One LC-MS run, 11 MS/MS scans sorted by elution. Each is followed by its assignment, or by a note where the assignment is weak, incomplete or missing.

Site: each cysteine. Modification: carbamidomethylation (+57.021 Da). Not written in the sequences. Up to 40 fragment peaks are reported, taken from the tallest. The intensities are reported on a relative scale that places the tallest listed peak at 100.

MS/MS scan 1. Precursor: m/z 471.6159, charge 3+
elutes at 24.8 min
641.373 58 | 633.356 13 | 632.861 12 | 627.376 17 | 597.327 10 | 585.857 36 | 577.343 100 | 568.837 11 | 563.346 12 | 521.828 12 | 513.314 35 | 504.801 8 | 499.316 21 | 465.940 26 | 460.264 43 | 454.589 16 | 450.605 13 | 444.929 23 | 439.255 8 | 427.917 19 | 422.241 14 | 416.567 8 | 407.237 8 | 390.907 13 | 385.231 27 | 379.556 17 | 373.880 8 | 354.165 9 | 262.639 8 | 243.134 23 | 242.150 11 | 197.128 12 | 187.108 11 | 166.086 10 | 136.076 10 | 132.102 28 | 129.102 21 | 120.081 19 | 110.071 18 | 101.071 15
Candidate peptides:
1. KREKDRLVQQL | 90%
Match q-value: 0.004 | Order not shown by the fragments: K1-R6, L7-V8
Labelled peaks: imm(Q) at 101.071, y1 at 132.102, y2-18 at 242.150, y2-17 at 243.134, b6^2 at 407.237, precursor-17^3 at 465.940, b8-17^2 at 504.801, b8^2 at 513.314, b9^2 at 577.343, b10-17^2 at 632.861, b10-17^2 iso1 at 633.356, b10^2 at 641.373

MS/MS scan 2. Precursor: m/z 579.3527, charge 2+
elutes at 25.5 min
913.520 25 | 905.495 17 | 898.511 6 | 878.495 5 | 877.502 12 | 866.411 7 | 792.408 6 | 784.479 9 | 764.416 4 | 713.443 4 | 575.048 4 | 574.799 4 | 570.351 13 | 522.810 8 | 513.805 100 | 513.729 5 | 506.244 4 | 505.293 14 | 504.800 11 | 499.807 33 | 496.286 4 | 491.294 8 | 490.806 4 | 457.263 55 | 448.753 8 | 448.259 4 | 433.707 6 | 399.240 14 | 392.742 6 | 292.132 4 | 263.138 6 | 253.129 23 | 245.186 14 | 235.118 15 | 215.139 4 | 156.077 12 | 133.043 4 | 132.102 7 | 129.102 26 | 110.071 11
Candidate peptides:
1. KQRKTAAELL | 90%
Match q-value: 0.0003 | Order not shown by the fragments: K1-A6
Labelled peaks: y1 at 132.102, y2 at 245.186, b7^2 at 392.742, b8-18^2 at 448.259, b8-17^2 at 448.753, b8^2 at 457.263, b9-18^2 at 504.800, b9-17^2 at 505.293, b9^2 at 513.805, precursor-18^2 at 570.351, b6 at 713.443, b7 at 784.479, b8 at 913.520

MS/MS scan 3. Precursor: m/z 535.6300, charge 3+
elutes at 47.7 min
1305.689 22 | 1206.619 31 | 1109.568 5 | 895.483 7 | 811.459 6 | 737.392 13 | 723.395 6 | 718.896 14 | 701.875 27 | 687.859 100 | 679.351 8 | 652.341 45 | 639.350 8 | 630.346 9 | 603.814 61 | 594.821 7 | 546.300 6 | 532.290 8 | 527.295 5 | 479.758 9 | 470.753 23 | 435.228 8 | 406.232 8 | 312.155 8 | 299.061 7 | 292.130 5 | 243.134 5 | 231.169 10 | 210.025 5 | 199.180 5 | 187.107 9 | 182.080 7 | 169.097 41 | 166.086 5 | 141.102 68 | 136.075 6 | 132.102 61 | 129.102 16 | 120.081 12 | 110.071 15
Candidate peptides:
1. APPGQQKREAPVDVL | 90%
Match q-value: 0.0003 | Order not shown by the fragments: A1-P2, P3-A10, P11-V12
Labelled peaks: y1 at 132.102, a2 at 141.102, b2 at 169.097, y2 at 231.169, internal PVD at 312.155, b10^2 at 532.290, b12^2 at 630.346, b13-17^2 at 679.351, b13^2 at 687.859, y13^2 at 718.896, b14^2 at 737.392

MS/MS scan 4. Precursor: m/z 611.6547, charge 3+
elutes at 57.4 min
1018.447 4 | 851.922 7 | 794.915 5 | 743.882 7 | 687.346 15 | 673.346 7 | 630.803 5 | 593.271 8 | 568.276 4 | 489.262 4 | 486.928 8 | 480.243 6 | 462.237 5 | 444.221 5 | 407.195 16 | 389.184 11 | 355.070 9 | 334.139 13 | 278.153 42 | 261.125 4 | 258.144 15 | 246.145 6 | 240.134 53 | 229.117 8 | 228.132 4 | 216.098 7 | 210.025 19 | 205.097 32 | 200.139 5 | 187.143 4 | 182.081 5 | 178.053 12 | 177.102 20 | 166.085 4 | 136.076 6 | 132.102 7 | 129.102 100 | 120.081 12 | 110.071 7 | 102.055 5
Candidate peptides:
1. RKEMTNEEKNIITNL | 90%
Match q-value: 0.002 | Order not shown by the fragments: R1-N10
Labelled peaks: imm(E) at 102.055, y1 at 132.102, y2-18 at 228.132, y2-17 at 229.117, y2 at 246.145, b10^2 at 630.803, b11^2 at 687.346, b12^2 at 743.882

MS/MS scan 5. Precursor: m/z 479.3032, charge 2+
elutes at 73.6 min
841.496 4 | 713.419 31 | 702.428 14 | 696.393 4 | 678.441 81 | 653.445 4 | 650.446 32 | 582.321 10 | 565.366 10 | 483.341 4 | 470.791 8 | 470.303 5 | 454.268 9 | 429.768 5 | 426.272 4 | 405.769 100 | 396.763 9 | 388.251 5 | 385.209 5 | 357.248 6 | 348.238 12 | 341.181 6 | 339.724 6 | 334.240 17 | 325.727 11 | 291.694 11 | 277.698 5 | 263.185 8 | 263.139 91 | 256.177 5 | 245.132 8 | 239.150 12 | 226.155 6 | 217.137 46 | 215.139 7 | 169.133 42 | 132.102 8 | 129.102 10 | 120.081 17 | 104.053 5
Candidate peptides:
1. VRLRGLPF | 98%
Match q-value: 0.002 | Order not shown by the fragments: L3-R4
Labelled peaks: imm(F) at 120.081, b2-17 at 239.150, b2 at 256.177, y2 at 263.139, b4^2 at 263.185, b5^2 at 291.694, b6-17^2 at 339.724, b6^2 at 348.238, b7-17^2 at 388.251, b7^2 at 396.763, y7^2 at 429.768, precursor-18^2 at 470.303, precursor-17^2 at 470.791, b6-17 at 678.441, y6 at 702.428, y7-17 at 841.496

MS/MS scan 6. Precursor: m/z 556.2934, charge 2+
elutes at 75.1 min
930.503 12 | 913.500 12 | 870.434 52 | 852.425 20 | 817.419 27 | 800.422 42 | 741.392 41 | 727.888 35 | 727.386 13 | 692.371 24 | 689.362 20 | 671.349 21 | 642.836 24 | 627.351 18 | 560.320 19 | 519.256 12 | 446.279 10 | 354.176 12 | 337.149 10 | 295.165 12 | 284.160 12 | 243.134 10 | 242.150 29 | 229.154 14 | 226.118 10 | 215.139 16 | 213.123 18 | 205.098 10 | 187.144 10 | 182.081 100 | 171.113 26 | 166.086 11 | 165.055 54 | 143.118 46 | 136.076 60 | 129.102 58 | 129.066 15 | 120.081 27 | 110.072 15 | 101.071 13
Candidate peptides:
1. AGIENKFGLY | 99%
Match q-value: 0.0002 | Order not shown by the fragments: A1-G2, K6-G8
Labelled peaks: a2 at 101.071, imm(F) at 120.081, b2 at 129.066, imm(Y) at 136.076, internal GI-28 at 143.118, internal GI at 171.113, y1 at 182.081, internal FG at 205.098, internal IE-28 at 215.139, b3 at 242.150, internal IE at 243.134, y2 at 295.165, internal KFGL at 446.279, internal ENKF at 519.256, y5 at 627.351, y6 at 741.392, b8 at 817.419, y7-18 at 852.425, y7 at 870.434, b9 at 930.503

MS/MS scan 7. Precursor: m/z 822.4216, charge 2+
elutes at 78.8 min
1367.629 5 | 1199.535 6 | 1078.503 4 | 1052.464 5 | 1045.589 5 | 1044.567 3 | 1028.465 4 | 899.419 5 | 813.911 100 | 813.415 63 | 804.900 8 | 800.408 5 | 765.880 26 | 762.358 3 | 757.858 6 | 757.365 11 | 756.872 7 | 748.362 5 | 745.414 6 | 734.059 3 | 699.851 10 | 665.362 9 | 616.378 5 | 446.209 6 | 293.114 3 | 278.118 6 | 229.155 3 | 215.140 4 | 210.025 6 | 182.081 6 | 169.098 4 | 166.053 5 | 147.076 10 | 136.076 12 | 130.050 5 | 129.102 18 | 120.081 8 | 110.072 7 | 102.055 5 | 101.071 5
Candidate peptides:
1. QGEREGLEETLRNL | 90%
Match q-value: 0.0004 | Order not shown by the fragments: Q1-E3, R4-E5, G6-E8, T10-R12
Labelled peaks: a1 at 101.071, imm(E) at 102.055, internal TL at 215.140, y5 at 616.378, y11^2 at 665.362, b12^2 at 699.851, y6 at 745.414, b13-17^2 at 748.362, b13^2 at 756.872, precursor-18^2 at 813.415, precursor-17^2 at 813.911, b8 at 899.419, b9 at 1028.465, y9 at 1044.567

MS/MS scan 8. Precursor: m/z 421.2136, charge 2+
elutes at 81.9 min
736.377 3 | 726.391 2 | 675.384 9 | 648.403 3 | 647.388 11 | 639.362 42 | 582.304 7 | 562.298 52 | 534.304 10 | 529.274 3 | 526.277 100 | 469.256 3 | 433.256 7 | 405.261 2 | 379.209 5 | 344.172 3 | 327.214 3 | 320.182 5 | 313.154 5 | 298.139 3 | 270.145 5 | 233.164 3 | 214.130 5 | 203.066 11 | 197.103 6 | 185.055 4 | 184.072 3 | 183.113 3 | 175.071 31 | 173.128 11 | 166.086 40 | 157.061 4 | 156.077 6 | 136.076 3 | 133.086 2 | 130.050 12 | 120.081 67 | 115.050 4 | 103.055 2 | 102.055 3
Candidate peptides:
1. DSIGRFF | 99%
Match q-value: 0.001 | Order not shown by the fragments: none
Labelled peaks: imm(F) at 120.081, y1 at 166.086, a2 at 175.071, b2-18 at 185.055, b2 at 203.066, internal GR at 214.130, b3-18 at 298.139, y2 at 313.154, y5^2 at 320.182, internal IGR at 327.214, y3 at 469.256, y4 at 526.277, b5 at 529.274, y5 at 639.362, y6 at 726.391

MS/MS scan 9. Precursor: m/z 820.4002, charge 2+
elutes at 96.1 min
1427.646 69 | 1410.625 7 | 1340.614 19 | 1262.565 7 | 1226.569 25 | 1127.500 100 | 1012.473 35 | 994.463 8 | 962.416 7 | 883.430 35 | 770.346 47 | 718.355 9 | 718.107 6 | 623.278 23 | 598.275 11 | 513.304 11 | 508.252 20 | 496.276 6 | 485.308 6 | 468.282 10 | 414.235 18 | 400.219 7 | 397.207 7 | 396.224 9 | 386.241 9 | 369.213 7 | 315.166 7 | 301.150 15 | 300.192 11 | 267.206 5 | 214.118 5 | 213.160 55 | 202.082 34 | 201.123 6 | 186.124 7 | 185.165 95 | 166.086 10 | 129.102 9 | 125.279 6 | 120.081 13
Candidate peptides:
1. VLSNVDELFDRGEF | 99%
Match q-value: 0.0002 | Order not shown by the fragments: V1-L2, R11-E13
Labelled peaks: imm(F) at 120.081, y1 at 166.086, a2 at 185.165, internal NV-28 at 186.124, internal LS at 201.123, internal SN at 202.082, b2 at 213.160, internal NV at 214.118, b3 at 300.192, internal SNV at 301.150, internal LSN at 315.166, a4 at 386.241, b4-18 at 396.224, b4-17 at 397.207, b4 at 414.235, a5 at 485.308, b5-17 at 496.276, y4 at 508.252, b5 at 513.304, y5 at 623.278, y6 at 770.346, y7 at 883.430, y8-18 at 994.463, y8 at 1012.473, y9 at 1127.500, y10 at 1226.569, y11 at 1340.614, y12-17 at 1410.625, y12 at 1427.646

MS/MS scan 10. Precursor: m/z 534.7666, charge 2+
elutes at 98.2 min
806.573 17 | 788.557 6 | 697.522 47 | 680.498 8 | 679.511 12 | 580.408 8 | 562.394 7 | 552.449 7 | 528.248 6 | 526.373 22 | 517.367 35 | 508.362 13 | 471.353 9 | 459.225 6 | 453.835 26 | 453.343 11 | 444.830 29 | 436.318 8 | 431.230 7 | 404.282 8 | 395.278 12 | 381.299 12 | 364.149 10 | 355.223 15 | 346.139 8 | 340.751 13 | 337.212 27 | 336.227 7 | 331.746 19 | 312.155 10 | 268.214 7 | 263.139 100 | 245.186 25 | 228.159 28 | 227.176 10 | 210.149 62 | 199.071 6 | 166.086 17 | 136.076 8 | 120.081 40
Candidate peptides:
1. ESFIESLPF | 75%
Labelled peaks: imm(F) at 120.081, y1 at 166.086, b2-18 at 199.071, y2 at 263.139, b3-18 at 346.139, b3 at 364.149, b4-18 at 459.225

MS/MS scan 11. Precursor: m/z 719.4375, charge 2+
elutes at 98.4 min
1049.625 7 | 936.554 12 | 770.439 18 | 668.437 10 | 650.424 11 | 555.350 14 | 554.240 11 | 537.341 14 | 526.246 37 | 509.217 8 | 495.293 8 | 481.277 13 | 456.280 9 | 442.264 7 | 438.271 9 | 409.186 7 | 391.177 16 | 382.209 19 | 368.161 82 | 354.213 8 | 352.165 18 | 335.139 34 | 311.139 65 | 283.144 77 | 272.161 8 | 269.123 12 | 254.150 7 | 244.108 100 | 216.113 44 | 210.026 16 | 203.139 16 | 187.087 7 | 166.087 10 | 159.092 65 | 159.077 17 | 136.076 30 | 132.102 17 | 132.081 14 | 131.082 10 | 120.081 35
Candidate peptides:
1. LGTLAVLPGNIVSAL | 99%
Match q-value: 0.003 | Order not shown by the fragments: L1-T3, L4-A5, P8-N10, V12-S13
Labelled peaks: y1 at 132.102, y2 at 203.139, b3-18 at 254.150, b3 at 272.161, b5-18 at 438.271, b5 at 456.280, b6-18 at 537.341, b6 at 555.350, b7-18 at 650.424, b7 at 668.437, y8 at 770.439, b10 at 936.554, b11 at 1049.625

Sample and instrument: The sample under study is from Homo sapiens. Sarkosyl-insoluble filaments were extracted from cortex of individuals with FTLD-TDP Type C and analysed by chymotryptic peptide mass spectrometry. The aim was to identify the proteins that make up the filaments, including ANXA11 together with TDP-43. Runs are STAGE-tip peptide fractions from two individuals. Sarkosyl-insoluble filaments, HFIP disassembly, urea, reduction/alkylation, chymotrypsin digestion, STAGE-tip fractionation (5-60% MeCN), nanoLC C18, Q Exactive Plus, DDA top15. Experimental condition: material: prefrontal cortex, sarkosyl-insoluble filament extract; clinical group: FTLD-TDP type C; extract: sarkosyl-insoluble, chymotrypsin digest; fraction: 3. Cleavage enzyme: chymotrypsin. Instrument: Q Exactive Plus (fragmentation by HCD).